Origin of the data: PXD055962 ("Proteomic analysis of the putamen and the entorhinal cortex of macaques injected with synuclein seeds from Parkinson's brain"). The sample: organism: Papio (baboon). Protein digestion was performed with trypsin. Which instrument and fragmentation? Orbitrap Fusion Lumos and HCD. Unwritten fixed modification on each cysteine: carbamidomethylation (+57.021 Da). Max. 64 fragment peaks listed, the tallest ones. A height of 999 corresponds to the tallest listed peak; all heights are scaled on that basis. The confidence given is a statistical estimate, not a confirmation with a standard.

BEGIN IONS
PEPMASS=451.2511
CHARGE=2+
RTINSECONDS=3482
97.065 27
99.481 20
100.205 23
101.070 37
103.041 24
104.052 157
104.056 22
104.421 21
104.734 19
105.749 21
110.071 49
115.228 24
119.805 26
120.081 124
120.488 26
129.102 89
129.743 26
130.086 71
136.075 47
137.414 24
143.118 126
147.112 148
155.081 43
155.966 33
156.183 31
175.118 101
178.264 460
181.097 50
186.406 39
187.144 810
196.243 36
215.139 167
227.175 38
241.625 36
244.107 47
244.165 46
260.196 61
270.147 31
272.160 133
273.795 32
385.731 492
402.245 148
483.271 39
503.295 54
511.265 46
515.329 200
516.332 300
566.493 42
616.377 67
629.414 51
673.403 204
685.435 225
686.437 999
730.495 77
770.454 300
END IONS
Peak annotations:
y7^2 385.731
y7 770.454
y6 673.403
Imm-M 104.052
y1 147.112
y1-H2O 129.102
y1-NH3 130.086
y5 616.377
y2 260.196
y4 503.295
int. PGIGW 511.265
Top hit: MPGIGWLK
Probability correct: 99%
Modified residues: none | Theoretical neutral mass: 900.4891 Da | Precursor error: -1.7 ppm | Share of listed intensity explained: 26% | Backbone bonds with an ion: 6 of 7 | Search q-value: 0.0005 | Protein: ATCAY kinesin light chain interacting caytaxin (ATCAY, A0A0A0MWS6) | Residues: 244-251 | Order taken from the database: G5-W6
Likely co-fragmented peptide: TLGILGLGR (2+, m/z 450.29): y1 175.118, b2 215.139, b3 272.160, y4 402.245, y5 515.329, y7 685.435